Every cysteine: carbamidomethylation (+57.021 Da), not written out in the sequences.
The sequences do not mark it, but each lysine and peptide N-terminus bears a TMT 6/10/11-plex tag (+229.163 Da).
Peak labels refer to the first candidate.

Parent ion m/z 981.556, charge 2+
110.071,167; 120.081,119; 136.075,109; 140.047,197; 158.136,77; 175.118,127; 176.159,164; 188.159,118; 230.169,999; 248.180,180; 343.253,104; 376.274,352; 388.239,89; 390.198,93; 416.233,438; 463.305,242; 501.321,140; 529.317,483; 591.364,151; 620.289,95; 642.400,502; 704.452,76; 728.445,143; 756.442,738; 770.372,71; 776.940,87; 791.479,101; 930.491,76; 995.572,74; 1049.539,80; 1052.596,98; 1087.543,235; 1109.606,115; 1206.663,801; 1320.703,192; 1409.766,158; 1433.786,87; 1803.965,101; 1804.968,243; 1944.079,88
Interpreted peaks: 120.08 -> Imm-F; 230.17 -> tag ion; 376.27 -> y1; 388.24 -> a2; 416.23 -> b2; 463.31 -> y2; 501.32 -> a3; 529.32 -> b3; 591.36 -> y3; 642.40 -> b4; 704.45 -> y4; 728.45 -> a5; 756.44 -> b5; 791.48 -> y5; 995.57 -> y7; 1052.60 -> y8; 1109.61 -> y9; 1206.66 -> y10; 1320.70 -> y11; 1433.79 -> y12
Possible identities:
1. GELLNPGGGFSLQSK, 99%
Mods: only the fixed ones
Monoisotopic mass: 1961.0988 Da
Backbone bonds with an ion: 12 of 14
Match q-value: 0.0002
Source protein: WD repeat-containing protein WRAP73 (NEMVEDRAFT_v1g188264, A7SCR6)
Observed mass: 1961.097 Da
Stretches of unproven order: G1-E2, G9-F10

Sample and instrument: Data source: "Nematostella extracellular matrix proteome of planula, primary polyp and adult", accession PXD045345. Source organism: Nematostella vectensis. Sample details: material: decellularized mesoglea (extracellular matrix). Digested with trypsin. Recorded on Q Exactive.